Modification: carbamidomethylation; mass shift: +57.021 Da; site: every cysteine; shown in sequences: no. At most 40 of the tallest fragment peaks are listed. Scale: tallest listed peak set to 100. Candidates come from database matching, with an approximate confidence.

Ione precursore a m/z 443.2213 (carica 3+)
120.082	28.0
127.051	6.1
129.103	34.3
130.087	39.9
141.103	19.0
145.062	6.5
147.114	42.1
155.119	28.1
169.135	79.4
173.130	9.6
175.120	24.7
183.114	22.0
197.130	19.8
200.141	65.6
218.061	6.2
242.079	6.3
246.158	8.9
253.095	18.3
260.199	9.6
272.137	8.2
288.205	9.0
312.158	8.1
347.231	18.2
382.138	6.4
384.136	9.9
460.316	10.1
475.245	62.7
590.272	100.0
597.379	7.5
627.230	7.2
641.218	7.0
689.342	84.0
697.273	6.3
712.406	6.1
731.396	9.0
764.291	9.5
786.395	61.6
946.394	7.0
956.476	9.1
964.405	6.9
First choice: NIGSDEDHLSLK
P(correct): 99%
Could also be: nothing close
Calculated monoisotopic mass: 1326.6416 Da
Precursor error: +0.4 ppm
Protein: T-cell surface glycoprotein CD3 epsilon chain (CD3E, P07766)
Organism: Homo sapiens
Fragment annotation: 129.103 is y1-18 | 130.087 is y1-17 | 147.114 is y1 | 200.141 is a2 | 260.199 is y2 | 347.231 is y3 | 382.138 is internal EDH | 460.316 is y4 | 597.379 is y5 | 712.406 is y6 | 956.476 is y8 | 964.405 is b9-17

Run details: This sample is of Homo sapiens origin. Sample details: strain: Jurkat clone E6-1; material: cells; medium: RPMI-1640 with 10% FBS. Protease: trypsin. The instrument used was Q Exactive. Peaks come from MaxQuant's processed lists, in which most multiply charged fragments are given as 1+.